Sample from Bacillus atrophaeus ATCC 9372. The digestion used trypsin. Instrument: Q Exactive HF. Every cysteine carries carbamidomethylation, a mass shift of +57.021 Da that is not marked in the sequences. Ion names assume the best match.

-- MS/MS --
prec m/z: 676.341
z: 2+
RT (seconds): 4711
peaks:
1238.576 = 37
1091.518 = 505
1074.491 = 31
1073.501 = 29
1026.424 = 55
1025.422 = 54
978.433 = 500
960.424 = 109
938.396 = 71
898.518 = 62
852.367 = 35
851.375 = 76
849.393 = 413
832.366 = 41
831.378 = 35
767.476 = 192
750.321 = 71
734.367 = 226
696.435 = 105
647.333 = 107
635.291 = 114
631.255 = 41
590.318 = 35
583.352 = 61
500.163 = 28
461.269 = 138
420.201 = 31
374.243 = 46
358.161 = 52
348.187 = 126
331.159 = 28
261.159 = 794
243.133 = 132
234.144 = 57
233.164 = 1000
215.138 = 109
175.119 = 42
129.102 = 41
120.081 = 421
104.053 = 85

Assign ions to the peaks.
y2 +SK (234.144) | y3 +N (348.187) | y4 +L (461.269) | y5 +E (590.318) | y6 +G (647.333) | y7 +S (734.367) | y8 +D (849.393) | y9 +E (978.433) | y10 +I (1091.518) | y11 +F (1238.576) | b2 +LF (261.159) | b3 +I (374.243) | y1-H2O (129.102) | y3-NH3 (331.159) | y8-H2O (831.378) | y8-NH3 (832.366) | y9-H2O (960.424) | y10-H2O (1073.501) | y10-NH3 (1074.491) | a2 (233.164) | int(IE-CO) (215.138) | int(IE) (243.133) | int(IED) (358.161) | imm. F (120.081)

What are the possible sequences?
1. LFIEDSGELNSK (confidence 0.99)
Probably mixed in: VRDVILAMTSSTDSQMNR [z=3] - y1 (175.119) | y3 (420.201) | b5 (583.352) | y5 (635.291) | b6 (696.435) | y6 (750.321) | b7 (767.476) | b8 (898.518) | y8 (938.396) | y9 (1025.422)